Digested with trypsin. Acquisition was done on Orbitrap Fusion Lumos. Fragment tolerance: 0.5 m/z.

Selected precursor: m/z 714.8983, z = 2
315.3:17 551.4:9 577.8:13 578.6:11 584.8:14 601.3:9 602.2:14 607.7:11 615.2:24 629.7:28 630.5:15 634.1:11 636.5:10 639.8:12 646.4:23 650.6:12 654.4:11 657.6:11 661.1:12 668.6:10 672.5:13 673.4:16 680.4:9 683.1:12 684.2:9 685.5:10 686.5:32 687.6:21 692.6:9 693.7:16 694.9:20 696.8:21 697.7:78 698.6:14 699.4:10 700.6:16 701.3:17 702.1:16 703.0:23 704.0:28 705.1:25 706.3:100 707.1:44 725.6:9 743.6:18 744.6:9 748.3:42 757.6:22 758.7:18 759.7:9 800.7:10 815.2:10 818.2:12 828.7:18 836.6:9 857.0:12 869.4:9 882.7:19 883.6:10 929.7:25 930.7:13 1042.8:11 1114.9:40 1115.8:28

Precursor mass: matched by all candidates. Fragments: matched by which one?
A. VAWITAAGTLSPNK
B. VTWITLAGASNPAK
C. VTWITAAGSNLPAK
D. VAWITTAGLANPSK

Option C: VTWITAAGSNLPAK. In terms of matched b and y ions, the counts are 1 for A, 7 for B, 13 for C and 6 for D.

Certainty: 99%
Peak annotations: 706.3 prec-H2O²⁺; 1114.9 b11; 686.5 y7; 629.7 y6; 1115.8 b11 isotope; 929.7 y10; 615.2 y12²⁺; 757.6 y8; 828.7 y9; 743.6 b7; 315.3 y3; 930.7 y10 isotope; 672.5 b6; 654.4 b6-H2O; 1042.8 y11; 800.7 b8; 725.6 b7-H2O; 744.6 b7 isotope